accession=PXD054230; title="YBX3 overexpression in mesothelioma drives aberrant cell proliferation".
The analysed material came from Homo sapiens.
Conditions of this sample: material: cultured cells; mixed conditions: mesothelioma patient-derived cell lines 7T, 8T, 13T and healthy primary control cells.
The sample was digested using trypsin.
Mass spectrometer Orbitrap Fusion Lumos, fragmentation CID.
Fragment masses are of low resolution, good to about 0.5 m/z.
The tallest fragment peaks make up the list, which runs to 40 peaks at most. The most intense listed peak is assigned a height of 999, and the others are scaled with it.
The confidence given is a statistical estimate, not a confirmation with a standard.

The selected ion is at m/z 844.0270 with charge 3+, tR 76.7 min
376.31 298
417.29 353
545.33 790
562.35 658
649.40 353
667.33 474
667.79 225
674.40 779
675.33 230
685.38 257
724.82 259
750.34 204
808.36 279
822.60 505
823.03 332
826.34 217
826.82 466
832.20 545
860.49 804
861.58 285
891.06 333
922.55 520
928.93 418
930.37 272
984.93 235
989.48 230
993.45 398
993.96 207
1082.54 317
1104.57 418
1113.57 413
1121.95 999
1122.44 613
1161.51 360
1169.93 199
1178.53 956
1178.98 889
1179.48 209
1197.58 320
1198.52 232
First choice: [+304.2071]-AWSTGDC[+57.0215]DN[+0.9840]GGDEWEQEIR
Match probability: 0.90
Chemical formula: C99[13C]7H153N27[15N]2O41S
Calculated monoisotopic mass: 2529.0675 Da
Share of listed intensity explained: 68%
Backbone bonds with an ion: 16 of 18
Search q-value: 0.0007
Protein: Serine/threonine-protein phosphatase CPPED1 (CPPED1, Q9BRF8)
Location: 48-66
Organism: Homo sapiens
Observed mass: 2529.059 Da
Residues whose order the peaks leave open: G5-D6, N9-G10
Interpreted peaks: b(17) 2+ (1121.95) | b(18) 2+ (1178.53) | y(6) (860.49) | y(4) (545.33) | y(5) (674.40) | b(2) (562.35) | b(6) (922.55) | y(11) 2+ (667.33) | b(14) 2+ (928.93) | y(8) (1104.57) | b(15) 2+ (993.45) | y(9) (1161.51) | b(3) (649.40) | y(3) (417.29) | y(15) 2+ (891.06) | b(8) (1197.58) | b(7) (1082.54) | b(1) (376.31) | y(6) isotope (861.58) | y(12) 2+ (724.82) | b(10) 2+ (685.38) | y(17) 2+ (984.93) | b(8) isotope (1198.52) | y(7) (989.48) | y(5) isotope (675.33) | b(4) (750.34)